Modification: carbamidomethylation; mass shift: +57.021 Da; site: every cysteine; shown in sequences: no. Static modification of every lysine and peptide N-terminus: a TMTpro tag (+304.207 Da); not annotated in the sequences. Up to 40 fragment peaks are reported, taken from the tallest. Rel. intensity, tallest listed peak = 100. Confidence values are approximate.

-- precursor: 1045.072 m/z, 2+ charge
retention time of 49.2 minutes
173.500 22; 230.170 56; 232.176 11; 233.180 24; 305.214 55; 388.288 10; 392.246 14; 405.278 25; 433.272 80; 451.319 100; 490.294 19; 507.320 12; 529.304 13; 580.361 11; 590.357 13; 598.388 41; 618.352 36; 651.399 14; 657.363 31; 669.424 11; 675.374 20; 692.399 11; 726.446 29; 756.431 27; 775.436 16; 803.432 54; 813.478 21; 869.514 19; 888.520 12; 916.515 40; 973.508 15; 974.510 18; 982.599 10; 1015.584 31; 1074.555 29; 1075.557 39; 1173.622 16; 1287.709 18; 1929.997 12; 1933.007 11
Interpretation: QGQGQLVTCSGAFK 0.99
Formula: C78[13C]14H151N21[15N]4O27S; Intensity explained: 72%; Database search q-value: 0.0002; Taxon: Rattus norvegicus; Residues the ladder does not order: none
Peak assignments: [(305.214, "cleaved tag"), (405.278, "a1"), (433.272, "b1"), (451.319, "y1"), (490.294, "b2"), (590.357, "a3"), (598.388, "y2"), (618.352, "b3"), (657.363, "b4-H2O"), (669.424, "y3"), (675.374, "b4"), (726.446, "y4"), (775.436, "a5"), (803.432, "b5"), (813.478, "y5"), (888.520, "a6"), (916.515, "b6"), (973.508, "y6"), (974.510, "y6+i"), (1015.584, "b7"), (1074.555, "y7"), (1075.557, "y7+i"), (1173.622, "y8")]

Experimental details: The sample was sourced from Rattus norvegicus. The sample: material: whole brain. The peptides come from proteins digested with trypsin. Mass spectrometer: Orbitrap Fusion. Fragmentation method: HCD.